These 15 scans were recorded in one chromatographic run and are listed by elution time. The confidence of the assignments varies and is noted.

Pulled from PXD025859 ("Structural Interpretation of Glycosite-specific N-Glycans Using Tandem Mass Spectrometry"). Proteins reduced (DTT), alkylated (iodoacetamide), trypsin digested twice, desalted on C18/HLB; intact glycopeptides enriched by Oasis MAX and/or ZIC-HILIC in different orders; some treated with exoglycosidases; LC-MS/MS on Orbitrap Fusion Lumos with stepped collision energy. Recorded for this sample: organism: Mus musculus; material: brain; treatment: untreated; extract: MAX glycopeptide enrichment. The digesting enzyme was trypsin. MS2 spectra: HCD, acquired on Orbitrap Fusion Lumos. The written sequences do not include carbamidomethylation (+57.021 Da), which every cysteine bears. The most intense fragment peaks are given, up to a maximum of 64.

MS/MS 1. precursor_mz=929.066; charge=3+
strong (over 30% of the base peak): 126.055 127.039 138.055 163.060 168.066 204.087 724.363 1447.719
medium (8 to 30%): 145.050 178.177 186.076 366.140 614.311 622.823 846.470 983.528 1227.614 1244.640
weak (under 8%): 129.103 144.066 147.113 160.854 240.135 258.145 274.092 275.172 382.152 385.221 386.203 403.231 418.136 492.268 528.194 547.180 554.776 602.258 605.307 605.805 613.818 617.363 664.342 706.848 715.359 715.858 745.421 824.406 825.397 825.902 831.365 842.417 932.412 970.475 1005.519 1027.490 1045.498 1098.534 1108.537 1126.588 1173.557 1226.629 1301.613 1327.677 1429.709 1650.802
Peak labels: [(147.11, "y1 +K"), (275.17, "y2 +Q"), (403.23, "y3 +Q"), (617.36, "y5 +TI"), (745.42, "y6 +Q"), (846.47, "y7 +T"), (983.53, "y8 +H"), (492.27, "y8++"), (842.42, "b7"), (970.48, "b8 +Q"), (1098.53, "b9 +Q"), (129.10, "y1-H2O"), (258.15, "y2-NH3"), (385.22, "y3-H2O"), (386.20, "y3-NH3"), (382.15, "b3-NH3"), (824.41, "b7-H2O"), (825.40, "b7-NH3"), (138.06, "HexNAc fragment oxonium"), (144.07, "HexNAc fragment oxonium"), (168.07, "HexNAc-2H2O oxonium"), (186.08, "HexNAc-H2O oxonium"), (204.09, "HexNAc oxonium"), (366.14, "HexHexNAc oxonium"), (528.19, "Hex2HexNAc oxonium"), (622.82, "Y0++"), (724.36, "Y1++"), (825.90, "Y2++"), (1244.64, "Y0"), (1447.72, "Y1"), (1650.80, "Y2")]
Best hit: FN[+1540.5285]HTQTIQQK (prob. 0.90)
Calculated mass: 2784.1594 Da
Explained intensity: 66%
Bond coverage: 7 of 9

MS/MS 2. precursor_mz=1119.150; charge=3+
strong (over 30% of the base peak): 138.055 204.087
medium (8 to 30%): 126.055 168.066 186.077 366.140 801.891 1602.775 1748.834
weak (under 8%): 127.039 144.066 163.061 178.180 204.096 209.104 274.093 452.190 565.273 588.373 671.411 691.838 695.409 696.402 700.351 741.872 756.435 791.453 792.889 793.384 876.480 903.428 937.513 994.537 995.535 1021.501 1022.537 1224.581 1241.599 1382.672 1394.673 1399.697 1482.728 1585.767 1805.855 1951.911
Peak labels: [(209.10, "b2 +AH"), (452.19, "b4 +NE"), (565.27, "b5 +L"), (138.06, "HexNAc fragment oxonium"), (144.07, "HexNAc fragment oxonium"), (168.07, "HexNAc-2H2O oxonium"), (186.08, "HexNAc-H2O oxonium"), (204.09, "HexNAc oxonium"), (366.14, "HexHexNAc oxonium"), (700.35, "Y0++"), (801.89, "Y1++"), (903.43, "Y2++"), (1399.70, "Y0"), (1602.78, "Y1"), (1748.83, "Y1+Fuc"), (1805.86, "Y2"), (1951.91, "Y2+Fuc")]
Best hit: AHNELGTNSTSLR, glycosylated (about 1956 Da of glycan, composition uncertain) (prob. 0.90)

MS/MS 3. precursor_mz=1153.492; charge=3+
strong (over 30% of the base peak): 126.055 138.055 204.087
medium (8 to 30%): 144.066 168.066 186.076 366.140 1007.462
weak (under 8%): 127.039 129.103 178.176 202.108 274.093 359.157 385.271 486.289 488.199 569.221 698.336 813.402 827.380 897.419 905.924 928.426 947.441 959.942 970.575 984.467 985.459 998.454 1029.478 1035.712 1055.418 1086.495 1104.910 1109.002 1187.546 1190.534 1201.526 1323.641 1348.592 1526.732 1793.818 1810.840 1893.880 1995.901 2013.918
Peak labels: [(984.47, "y9"), (1323.64, "y12 +PLE"), (359.16, "b3 +KDD"), (488.20, "b4 +E"), (698.34, "b6 +PL"), (827.38, "b7 +E"), (928.43, "b8 +T"), (1029.48, "b9 +T"), (1086.50, "b10 +G"), (1201.53, "b11 +D"), (1348.59, "b12 +F"), (129.10, "y1-H2O"), (138.06, "HexNAc fragment oxonium"), (144.07, "HexNAc fragment oxonium"), (168.07, "HexNAc-2H2O oxonium"), (186.08, "HexNAc-H2O oxonium"), (204.09, "HexNAc oxonium"), (366.14, "HexHexNAc oxonium"), (905.92, "Y0++"), (1007.46, "Y1++"), (1109.00, "Y2++"), (1810.84, "Y0"), (2013.92, "Y1")]
Best hit: KDDEPLETTGDFNTTK with an N-glycan of about 1648 Da, composition not settled (prob. 0.90)

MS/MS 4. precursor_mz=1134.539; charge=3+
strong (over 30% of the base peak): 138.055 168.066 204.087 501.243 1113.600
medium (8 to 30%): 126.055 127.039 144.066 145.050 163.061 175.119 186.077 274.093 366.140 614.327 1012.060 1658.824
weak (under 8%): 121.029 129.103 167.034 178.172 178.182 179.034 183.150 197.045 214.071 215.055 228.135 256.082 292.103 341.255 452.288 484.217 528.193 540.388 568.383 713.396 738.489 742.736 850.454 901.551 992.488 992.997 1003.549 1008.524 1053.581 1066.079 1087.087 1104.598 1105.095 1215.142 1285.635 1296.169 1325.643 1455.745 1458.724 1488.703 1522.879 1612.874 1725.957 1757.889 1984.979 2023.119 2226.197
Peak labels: [(175.12, "y1 +R"), (501.24, "y4 +PND"), (614.33, "y5 +I"), (713.40, "y6 +V"), (850.45, "y7 +H"), (1008.52, "y9 +GT"), (1285.64, "y11 +YN"), (1455.75, "y13 +GI"), (341.26, "b3 +KLV"), (568.38, "b5 +QV"), (738.49, "b7 +GI"), (901.55, "b8 +Y"), (1522.88, "b14"), (484.22, "y4-NH3"), (452.29, "b4-NH3"), (540.39, "a5"), (138.06, "HexNAc fragment oxonium"), (144.07, "HexNAc fragment oxonium"), (168.07, "HexNAc-2H2O oxonium"), (186.08, "HexNAc-H2O oxonium"), (204.09, "HexNAc oxonium"), (366.14, "HexHexNAc oxonium"), (528.19, "Hex2HexNAc oxonium"), (742.74, "Y1+++"), (1012.06, "Y0++"), (1113.60, "Y1++"), (1215.14, "Y2++"), (1296.17, "Y3++"), (2023.12, "Y0"), (2226.20, "Y1"), (228.14, "internal VQ")]
Best hit: KLVQVGIYNGTHVIPNDR, glycosylated (about 1378 Da of glycan, composition uncertain) (prob. 0.90)

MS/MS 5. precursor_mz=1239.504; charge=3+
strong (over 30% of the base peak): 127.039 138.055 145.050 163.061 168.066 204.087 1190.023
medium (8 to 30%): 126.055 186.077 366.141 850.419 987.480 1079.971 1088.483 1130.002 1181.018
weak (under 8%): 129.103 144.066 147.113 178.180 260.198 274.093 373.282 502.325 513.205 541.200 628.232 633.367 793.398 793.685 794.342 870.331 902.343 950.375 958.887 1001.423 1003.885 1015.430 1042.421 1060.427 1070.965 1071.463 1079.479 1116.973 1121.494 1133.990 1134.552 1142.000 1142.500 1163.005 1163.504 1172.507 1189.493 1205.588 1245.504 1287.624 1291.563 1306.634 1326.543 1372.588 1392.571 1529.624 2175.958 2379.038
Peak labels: [(147.11, "y1 +K"), (260.20, "y2 +L"), (373.28, "y3 +L"), (502.33, "y4 +E"), (633.37, "y5 +M"), (793.40, "y6 +C"), (850.42, "y7 +G"), (987.48, "y8 +H"), (1134.55, "y9 +F"), (1205.59, "y10 +A"), (1306.63, "y11 +T"), (541.20, "b4"), (628.23, "b5 +S"), (870.33, "b7 +NQ"), (1042.42, "b9 +TA"), (1189.49, "b10 +F"), (1326.54, "b11 +H"), (902.34, "b15++"), (958.89, "b16++ +L"), (1015.43, "b17++ +L"), (129.10, "y1-H2O"), (513.21, "b9-NH3++"), (950.38, "b16-NH3++"), (138.06, "HexNAc fragment oxonium"), (144.07, "HexNAc fragment oxonium"), (168.07, "HexNAc-2H2O oxonium"), (186.08, "HexNAc-H2O oxonium"), (204.09, "HexNAc oxonium"), (366.14, "HexHexNAc oxonium"), (793.69, "Y1+++"), (1088.48, "Y0++"), (1190.02, "Y1++"), (1291.56, "Y2++"), (1372.59, "Y3++"), (2175.96, "Y0"), (2379.04, "Y1")]
Best hit: WGCHSN[+1540.5285]QTAFHGCMELLK (prob. 0.90)
Calculated mass: 3715.4733 Da
Explained intensity: 67%
Bond coverage: 13 of 17
Taxon: Mus musculus

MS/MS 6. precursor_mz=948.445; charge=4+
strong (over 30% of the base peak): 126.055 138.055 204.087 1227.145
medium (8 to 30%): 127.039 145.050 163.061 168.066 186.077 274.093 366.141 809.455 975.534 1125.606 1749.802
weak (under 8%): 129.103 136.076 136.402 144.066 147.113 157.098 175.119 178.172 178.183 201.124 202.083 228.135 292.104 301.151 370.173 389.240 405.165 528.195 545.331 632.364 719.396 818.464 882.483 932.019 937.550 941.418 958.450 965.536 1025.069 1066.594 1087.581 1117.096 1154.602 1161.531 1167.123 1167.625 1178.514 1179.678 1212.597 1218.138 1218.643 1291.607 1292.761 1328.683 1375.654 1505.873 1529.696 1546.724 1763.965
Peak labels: [(147.11, "y1 +K"), (389.24, "y3 +EL"), (809.46, "y7"), (937.55, "y8 +K"), (1066.59, "y9 +E"), (1179.68, "y10 +L"), (1292.76, "y11 +I"), (1505.87, "y13 +NV"), (1763.97, "y15 +EE"), (882.48, "y15++"), (932.02, "y16++ +V"), (975.53, "y17++ +S"), (1025.07, "y18++ +V"), (202.08, "b2 +SN"), (301.15, "b3 +V"), (958.45, "b9"), (129.10, "y1-H2O"), (370.17, "b4-H2O"), (941.42, "b9-NH3"), (138.06, "HexNAc fragment oxonium"), (144.07, "HexNAc fragment oxonium"), (168.07, "HexNAc-2H2O oxonium"), (186.08, "HexNAc-H2O oxonium"), (204.09, "HexNAc oxonium"), (366.14, "HexHexNAc oxonium"), (528.20, "Hex2HexNAc oxonium"), (1125.61, "Y0++"), (1227.15, "Y1++"), (1328.68, "Y2++")]
Best hit: SNVSVEENVILEKPSHVELK with an N-glycan of about 1541 Da, composition not settled (prob. 0.90)

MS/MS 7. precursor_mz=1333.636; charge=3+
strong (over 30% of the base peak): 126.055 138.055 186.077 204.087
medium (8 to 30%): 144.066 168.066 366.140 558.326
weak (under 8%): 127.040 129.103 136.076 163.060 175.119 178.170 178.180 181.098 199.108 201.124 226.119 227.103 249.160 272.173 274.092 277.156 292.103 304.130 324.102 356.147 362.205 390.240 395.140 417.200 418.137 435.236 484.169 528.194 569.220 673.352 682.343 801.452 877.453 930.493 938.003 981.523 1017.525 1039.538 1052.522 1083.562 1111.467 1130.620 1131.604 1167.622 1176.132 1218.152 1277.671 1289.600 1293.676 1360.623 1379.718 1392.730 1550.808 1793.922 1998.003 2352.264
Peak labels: [(362.21, "y3 +NTK"), (558.33, "y5 +PV"), (673.35, "y6 +D"), (930.49, "y8 +EK"), (1017.53, "y9 +S"), (1130.62, "y10 +L"), (1293.68, "y11 +Y"), (1392.73, "y12 +V"), (938.00, "y17++"), (981.52, "y18++ +S"), (277.16, "b2 +YI"), (390.24, "b3 +I"), (801.45, "b7"), (1550.81, "b14"), (1793.92, "b16 +KD"), (129.10, "y1-H2O"), (249.16, "a2"), (138.06, "HexNAc fragment oxonium"), (144.07, "HexNAc fragment oxonium"), (168.07, "HexNAc-2H2O oxonium"), (186.08, "HexNAc-H2O oxonium"), (204.09, "HexNAc oxonium"), (366.14, "HexHexNAc oxonium"), (528.19, "Hex2HexNAc oxonium"), (1176.13, "Y0++"), (1277.67, "Y1++"), (201.12, "internal IS"), (136.08, "immonium Y")]
Best hit: YIISPINGTVYLSEKDPVNTK carrying about 1648 Da of N-glycan of unsettled composition (prob. 0.90)

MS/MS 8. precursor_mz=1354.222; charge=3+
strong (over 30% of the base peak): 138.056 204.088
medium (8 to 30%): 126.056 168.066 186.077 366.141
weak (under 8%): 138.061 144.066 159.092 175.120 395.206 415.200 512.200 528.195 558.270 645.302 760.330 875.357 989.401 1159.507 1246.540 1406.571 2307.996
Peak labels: no assignments
Best hit: none found

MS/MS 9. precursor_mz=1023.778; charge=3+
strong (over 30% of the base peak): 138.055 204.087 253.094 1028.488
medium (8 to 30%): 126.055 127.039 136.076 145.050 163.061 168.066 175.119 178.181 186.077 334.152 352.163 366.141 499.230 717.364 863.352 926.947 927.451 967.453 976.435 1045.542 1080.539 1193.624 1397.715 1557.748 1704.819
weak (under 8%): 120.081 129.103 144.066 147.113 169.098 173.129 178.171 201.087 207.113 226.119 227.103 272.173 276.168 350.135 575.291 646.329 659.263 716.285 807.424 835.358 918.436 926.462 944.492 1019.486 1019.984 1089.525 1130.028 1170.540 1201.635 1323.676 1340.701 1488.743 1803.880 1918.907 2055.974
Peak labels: [(175.12, "y1 +R"), (276.17, "y2 +T"), (253.09, "b2 +HD"), (352.16, "b3 +V"), (499.23, "b4 +F"), (659.26, "b5 +C"), (716.29, "b6 +G"), (863.35, "b7 +F"), (976.44, "b8 +L"), (1089.53, "b9 +L"), (334.15, "b3-H2O"), (835.36, "a7"), (138.06, "HexNAc fragment oxonium"), (144.07, "HexNAc fragment oxonium"), (168.07, "HexNAc-2H2O oxonium"), (186.08, "HexNAc-H2O oxonium"), (204.09, "HexNAc oxonium"), (366.14, "HexHexNAc oxonium"), (926.95, "Y0++"), (1028.49, "Y1++"), (1130.03, "Y2++"), (2055.97, "Y1"), (120.08, "immonium F"), (927.45, "Y0++ isotope")]
Best hit: HDVFCGFLLCTN[+1216.4229]LTR (prob. 0.90)
Calculated mass: 3068.2989 Da
Explained intensity: 62%
Bond coverage: 10 of 14

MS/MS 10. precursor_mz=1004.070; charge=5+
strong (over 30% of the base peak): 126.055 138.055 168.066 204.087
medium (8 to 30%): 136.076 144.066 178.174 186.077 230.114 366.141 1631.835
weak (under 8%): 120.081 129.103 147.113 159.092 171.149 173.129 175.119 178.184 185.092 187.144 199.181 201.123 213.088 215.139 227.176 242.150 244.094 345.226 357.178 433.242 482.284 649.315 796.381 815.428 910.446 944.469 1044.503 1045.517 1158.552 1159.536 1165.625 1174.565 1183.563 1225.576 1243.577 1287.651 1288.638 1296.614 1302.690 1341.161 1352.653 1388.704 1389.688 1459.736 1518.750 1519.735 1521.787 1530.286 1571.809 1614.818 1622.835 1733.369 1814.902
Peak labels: [(175.12, "y1 +R"), (345.23, "y3 +GL"), (482.28, "y4 +H"), (815.43, "y6 +WF"), (944.47, "y7 +E"), (1045.52, "y8 +T"), (1174.57, "y9 +E"), (1287.65, "y10 +L"), (1388.70, "y11 +T"), (1459.74, "y12 +A"), (227.18, "b2 +IL"), (1165.63, "b11"), (1302.69, "b12 +H"), (199.18, "a2"), (138.06, "HexNAc fragment oxonium"), (144.07, "HexNAc fragment oxonium"), (168.07, "HexNAc-2H2O oxonium"), (186.08, "HexNAc-H2O oxonium"), (204.09, "HexNAc oxonium"), (366.14, "HexHexNAc oxonium"), (1530.29, "Y0++"), (1631.84, "Y1++"), (1733.37, "Y2++"), (173.13, "internal LS-CO"), (187.14, "internal TL-CO"), (201.12, "internal LS"), (215.14, "internal TL"), (242.15, "internal LQ"), (244.09, "internal QD"), (357.18, "internal LQD"), (120.08, "immonium F"), (159.09, "immonium W")]
Best hit: ILLQDLSSSAHHLANATLETEWFHGLR plus an N-glycan near 1956 Da; its composition is open, taking the precursor as the M+1 isotope peak (prob. 0.90)

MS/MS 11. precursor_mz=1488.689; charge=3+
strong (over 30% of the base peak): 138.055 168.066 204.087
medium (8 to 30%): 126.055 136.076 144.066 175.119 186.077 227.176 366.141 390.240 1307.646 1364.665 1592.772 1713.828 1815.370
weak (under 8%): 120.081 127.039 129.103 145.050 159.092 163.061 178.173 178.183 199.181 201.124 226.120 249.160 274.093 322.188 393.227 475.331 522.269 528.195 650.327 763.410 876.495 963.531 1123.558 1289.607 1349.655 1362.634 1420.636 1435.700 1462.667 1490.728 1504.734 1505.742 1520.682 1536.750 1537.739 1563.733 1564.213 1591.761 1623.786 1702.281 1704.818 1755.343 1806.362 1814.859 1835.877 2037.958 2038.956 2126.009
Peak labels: no assignments
Best hit: none found

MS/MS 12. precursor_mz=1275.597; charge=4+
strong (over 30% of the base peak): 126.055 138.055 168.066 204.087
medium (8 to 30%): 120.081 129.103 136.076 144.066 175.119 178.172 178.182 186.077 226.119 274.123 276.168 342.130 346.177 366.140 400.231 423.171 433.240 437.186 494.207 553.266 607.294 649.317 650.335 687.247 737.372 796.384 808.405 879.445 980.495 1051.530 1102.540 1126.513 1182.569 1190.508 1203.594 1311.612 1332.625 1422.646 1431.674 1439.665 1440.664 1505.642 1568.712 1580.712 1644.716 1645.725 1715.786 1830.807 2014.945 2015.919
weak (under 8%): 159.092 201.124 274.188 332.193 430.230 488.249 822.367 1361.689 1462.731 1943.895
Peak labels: no assignments
Best hit: no reliable match

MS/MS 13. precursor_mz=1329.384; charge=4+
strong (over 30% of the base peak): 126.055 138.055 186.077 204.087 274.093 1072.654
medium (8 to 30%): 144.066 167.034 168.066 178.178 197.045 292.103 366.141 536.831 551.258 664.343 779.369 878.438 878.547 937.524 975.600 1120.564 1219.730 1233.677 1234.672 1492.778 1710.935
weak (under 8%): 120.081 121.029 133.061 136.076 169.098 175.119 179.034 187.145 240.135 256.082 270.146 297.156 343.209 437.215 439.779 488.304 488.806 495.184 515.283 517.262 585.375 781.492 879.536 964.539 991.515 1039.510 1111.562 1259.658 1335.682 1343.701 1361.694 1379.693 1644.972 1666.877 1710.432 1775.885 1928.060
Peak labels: no assignments
Best hit: not identified

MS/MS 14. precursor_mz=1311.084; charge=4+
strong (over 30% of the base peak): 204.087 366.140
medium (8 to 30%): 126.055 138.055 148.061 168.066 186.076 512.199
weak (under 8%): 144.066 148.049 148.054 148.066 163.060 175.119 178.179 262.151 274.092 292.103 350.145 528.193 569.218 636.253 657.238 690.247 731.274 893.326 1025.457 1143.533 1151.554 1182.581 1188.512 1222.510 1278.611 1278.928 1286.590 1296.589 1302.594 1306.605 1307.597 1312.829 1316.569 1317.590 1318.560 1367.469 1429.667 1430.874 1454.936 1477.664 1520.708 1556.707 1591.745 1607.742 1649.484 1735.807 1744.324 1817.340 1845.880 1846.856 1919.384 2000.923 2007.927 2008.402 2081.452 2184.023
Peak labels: [(175.12, "y1 +R"), (262.15, "y2 +S"), (1025.46, "y8"), (1188.51, "y9 +Y"), (1316.57, "y11 +GA"), (1429.67, "y12 +I"), (1286.59, "y22++"), (138.06, "HexNAc fragment oxonium"), (144.07, "HexNAc fragment oxonium"), (168.07, "HexNAc-2H2O oxonium"), (186.08, "HexNAc-H2O oxonium"), (204.09, "HexNAc oxonium"), (366.14, "HexHexNAc oxonium"), (512.20, "HexHexNAcFuc oxonium"), (528.19, "Hex2HexNAc oxonium"), (1744.32, "Y1++"), (1817.34, "Y1+Fuc++"), (1845.88, "Y2++"), (2007.93, "Y4++")]
Best hit: EEVQNLTSVLNELQEEIGAYDYDELQSR with an N-glycan of about 1956 Da, composition not settled, taking the precursor as the M+1 isotope peak (prob. 0.90)

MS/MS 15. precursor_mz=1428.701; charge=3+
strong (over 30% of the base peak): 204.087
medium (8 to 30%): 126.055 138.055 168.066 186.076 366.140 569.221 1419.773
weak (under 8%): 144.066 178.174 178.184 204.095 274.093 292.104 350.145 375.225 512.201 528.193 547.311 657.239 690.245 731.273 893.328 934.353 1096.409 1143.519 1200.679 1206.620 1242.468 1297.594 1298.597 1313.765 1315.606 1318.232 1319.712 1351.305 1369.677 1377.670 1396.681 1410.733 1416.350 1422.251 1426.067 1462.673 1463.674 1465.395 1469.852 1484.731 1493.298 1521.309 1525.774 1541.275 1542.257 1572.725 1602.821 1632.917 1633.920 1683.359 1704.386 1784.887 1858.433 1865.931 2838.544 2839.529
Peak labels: [(375.23, "y3 +DLK"), (547.31, "y5 +TA"), (1200.68, "b11"), (1313.77, "b12 +L"), (1469.85, "b14 +GV"), (1632.92, "b15 +Y"), (138.06, "HexNAc fragment oxonium"), (144.07, "HexNAc fragment oxonium"), (168.07, "HexNAc-2H2O oxonium"), (186.08, "HexNAc-H2O oxonium"), (204.09, "HexNAc oxonium"), (366.14, "HexHexNAc oxonium"), (512.20, "HexHexNAcFuc oxonium"), (528.19, "Hex2HexNAc oxonium"), (1318.23, "Y0++"), (1419.77, "Y1++"), (1521.31, "Y2++"), (1683.36, "Y4++"), (2838.54, "Y1"), (1633.92, "b15 isotope"), (2839.53, "Y1 isotope")]
Best hit: LVYLPAVVMDVLGVYGVSNVTADLK carrying about 1648 Da of N-glycan of unsettled composition, taking the precursor as the M+1 isotope peak (prob. 0.90)